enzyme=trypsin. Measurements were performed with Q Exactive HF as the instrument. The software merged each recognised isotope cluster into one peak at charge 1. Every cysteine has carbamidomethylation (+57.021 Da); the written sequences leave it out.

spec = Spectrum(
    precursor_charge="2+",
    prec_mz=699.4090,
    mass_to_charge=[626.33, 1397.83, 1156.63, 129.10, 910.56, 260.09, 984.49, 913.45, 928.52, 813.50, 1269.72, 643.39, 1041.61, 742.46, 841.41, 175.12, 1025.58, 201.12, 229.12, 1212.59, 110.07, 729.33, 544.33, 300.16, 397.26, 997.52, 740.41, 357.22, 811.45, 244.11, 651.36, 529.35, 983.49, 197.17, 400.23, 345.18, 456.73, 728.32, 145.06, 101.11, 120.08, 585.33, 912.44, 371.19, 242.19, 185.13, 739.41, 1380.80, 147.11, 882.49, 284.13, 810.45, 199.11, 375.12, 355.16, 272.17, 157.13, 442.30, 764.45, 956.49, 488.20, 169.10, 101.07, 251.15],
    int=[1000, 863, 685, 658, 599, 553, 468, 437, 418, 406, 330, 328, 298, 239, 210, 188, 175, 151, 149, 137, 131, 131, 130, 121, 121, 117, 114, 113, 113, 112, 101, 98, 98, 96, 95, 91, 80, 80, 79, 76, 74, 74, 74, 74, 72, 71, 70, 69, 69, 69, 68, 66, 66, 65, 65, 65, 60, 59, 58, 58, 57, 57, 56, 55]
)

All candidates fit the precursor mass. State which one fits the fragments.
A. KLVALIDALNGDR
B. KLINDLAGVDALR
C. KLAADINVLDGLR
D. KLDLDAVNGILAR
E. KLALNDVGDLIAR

D fits best. Series b and y, matched ions: 4 for A, 4 for B, 4 for C, 12 for D and 5 for E.

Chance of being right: 99%
Peak labels:
a1	101.11
y1	175.12
b2	242.19
internal LDA	300.16
b3	357.22
y5	529.35
b5	585.33
y6	643.39
y7	742.46
y8	813.50
y9	928.52
y10	1041.61
y11	1156.63
y12	1269.72
parent	1397.83